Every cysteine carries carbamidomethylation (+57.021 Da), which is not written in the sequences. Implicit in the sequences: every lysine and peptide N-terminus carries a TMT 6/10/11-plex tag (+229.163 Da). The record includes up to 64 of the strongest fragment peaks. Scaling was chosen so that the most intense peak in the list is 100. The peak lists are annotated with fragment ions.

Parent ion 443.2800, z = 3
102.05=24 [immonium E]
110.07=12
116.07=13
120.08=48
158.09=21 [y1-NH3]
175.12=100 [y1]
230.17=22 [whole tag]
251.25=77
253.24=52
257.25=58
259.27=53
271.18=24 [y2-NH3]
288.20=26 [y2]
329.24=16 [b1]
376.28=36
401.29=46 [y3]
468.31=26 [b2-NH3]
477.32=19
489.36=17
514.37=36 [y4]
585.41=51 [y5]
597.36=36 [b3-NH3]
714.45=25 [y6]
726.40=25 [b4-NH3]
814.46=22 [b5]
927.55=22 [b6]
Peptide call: VREEALLLR [0.99]
Modifications: only the fixed ones; Molecular formula: C56[13C]4H107N16[15N]O16; Theoretical neutral mass: 1326.8186 Da; Error: -0.3 ppm; Backbone bonds with an ion: 7 of 8; Taxon: Mytilus galloprovincialis; Observed mass: 1326.818 Da

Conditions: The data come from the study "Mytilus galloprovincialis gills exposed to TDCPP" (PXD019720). Derived from Mytilus galloprovincialis. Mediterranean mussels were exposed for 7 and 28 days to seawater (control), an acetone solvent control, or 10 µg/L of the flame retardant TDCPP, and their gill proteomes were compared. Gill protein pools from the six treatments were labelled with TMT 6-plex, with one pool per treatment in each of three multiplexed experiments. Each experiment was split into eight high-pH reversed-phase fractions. Experimental condition: run type: fraction series; material: gills; mixed conditions: control, solvent control (acetone) and TDCPP 10 µg/L at 7 and 28 days; extract: high pH reversed-phase peptide fraction; fraction: fraction 4. Digestion of the proteins employed trypsin. Instrument used: LTQ Orbitrap Elite.